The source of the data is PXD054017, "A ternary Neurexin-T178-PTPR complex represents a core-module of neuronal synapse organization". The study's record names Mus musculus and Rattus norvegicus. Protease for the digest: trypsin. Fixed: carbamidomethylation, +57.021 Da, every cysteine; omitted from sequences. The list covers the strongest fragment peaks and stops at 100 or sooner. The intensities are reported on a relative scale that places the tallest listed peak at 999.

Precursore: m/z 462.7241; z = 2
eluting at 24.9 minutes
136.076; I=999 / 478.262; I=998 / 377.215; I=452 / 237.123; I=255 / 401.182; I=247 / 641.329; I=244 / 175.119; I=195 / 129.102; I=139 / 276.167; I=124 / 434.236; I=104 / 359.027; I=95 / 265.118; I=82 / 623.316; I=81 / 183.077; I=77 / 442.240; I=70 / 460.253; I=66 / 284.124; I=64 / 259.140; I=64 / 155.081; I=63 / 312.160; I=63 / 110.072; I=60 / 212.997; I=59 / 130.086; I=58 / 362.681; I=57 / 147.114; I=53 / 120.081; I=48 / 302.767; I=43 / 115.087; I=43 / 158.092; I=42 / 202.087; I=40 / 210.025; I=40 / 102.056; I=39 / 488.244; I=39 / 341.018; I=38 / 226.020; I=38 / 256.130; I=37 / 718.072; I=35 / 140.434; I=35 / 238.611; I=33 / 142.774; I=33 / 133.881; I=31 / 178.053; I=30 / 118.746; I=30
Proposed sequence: (-17.03)-QATYTTTR
P(correct): 0.99
Molecular formula: C39H61N11O15
Error: -1.3 ppm
Explained intensity: 73%
Bond coverage: 6 of 7
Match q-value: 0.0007
Precursor neutral mass: 923.434 Da
Stretches of unproven order: Q1-A2
Interpreted peaks:
ion	m/z
imm(Y)	136.076
a2	155.081
y1-NH3	158.092
y1	175.119
b2	183.077
internal TY-CO	237.123
a3	256.130
y2-NH3	259.140
internal TY	265.118
y2	276.167
b3	284.124
y5-H2O^2	312.160
y6-H2O^2	362.681
y3	377.215
y4-H2O	460.253
y4	478.262
y5-H2O	623.316
y5	641.329